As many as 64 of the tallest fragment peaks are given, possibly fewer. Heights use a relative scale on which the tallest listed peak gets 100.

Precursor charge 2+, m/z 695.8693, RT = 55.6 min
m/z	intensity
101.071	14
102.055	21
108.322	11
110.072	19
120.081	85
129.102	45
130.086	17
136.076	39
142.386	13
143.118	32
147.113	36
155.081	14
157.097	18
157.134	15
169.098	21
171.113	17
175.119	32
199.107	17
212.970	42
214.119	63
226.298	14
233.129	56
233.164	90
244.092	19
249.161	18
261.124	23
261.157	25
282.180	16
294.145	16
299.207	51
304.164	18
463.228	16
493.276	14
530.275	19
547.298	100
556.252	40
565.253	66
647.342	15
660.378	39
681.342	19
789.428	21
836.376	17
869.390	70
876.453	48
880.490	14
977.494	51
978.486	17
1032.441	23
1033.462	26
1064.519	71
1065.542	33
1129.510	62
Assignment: VGGISTSEIPQFR [possible, 50%]; VGGLSTSEIPQFR [possible, 50%]
The sequence fits with Ile and with Leu.
Observed mass: 1389.724 Da
Marked peaks, taking the likeliest candidate: 175.119 -> y1 +R | 547.298 -> y4 +PQF | 660.378 -> y5 +I | 789.428 -> y6 +E | 876.453 -> y7 +S | 977.494 -> y8 +T | 1064.519 -> y9 +S | 157.097 -> b2 +VG | 214.119 -> b3 +G | 530.275 -> y4-NH3 | 129.102 -> a2 | 101.071 -> imm(Q) | 102.055 -> imm(E) | 120.081 -> imm(F)

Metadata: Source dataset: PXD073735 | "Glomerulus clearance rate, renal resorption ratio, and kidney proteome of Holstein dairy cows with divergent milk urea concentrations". Sample: Bos taurus. Sample details: strain: German Holstein; material: kidney cortex and medulla; medium: total mixed ration, 15% crude protein. Digestion enzyme: trypsin. The experiment used Q Exactive HF as its mass spectrometer.